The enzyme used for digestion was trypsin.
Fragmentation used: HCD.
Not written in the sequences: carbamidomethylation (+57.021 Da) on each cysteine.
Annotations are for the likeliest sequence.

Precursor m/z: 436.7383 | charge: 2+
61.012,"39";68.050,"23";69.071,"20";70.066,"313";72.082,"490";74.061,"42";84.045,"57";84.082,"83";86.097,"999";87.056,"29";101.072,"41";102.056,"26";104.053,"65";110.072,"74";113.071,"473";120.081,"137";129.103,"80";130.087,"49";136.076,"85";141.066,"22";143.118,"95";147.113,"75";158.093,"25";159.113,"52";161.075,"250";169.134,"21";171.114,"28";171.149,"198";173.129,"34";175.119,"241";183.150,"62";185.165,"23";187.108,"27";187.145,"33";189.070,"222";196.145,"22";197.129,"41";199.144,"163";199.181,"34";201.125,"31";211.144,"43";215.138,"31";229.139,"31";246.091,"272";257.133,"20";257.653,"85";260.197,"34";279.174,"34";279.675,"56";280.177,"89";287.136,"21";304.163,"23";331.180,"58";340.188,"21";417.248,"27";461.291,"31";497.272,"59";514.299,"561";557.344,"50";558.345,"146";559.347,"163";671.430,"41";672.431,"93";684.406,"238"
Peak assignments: [(175.119, "y1 +R"), (304.163, "y2 +E"), (417.248, "y3 +L"), (514.299, "y4 +P"), (257.653, "y4²⁺"), (684.406, "y6 +GL"), (189.070, "b2 +GM"), (246.091, "b3 +G"), (158.093, "y1-NH3"), (287.136, "y2-NH3"), (497.272, "y4-NH3"), (161.075, "a2"), (143.118, "internal GL-CO"), (171.114, "internal GL"), (183.150, "internal LP-CO"), (211.144, "internal LP"), (340.188, "internal PLE"), (70.066, "imm(P)"), (84.045, "imm(E-H2O)"), (86.097, "imm(L/I)"), (102.056, "imm(E)"), (104.053, "imm(M)")]
Plausible peptides:
#1 GMGLPLER [99%]
Mods: none
Theoretical neutral mass: 871.4586 Da
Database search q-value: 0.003
Precursor neutral mass: 871.462 Da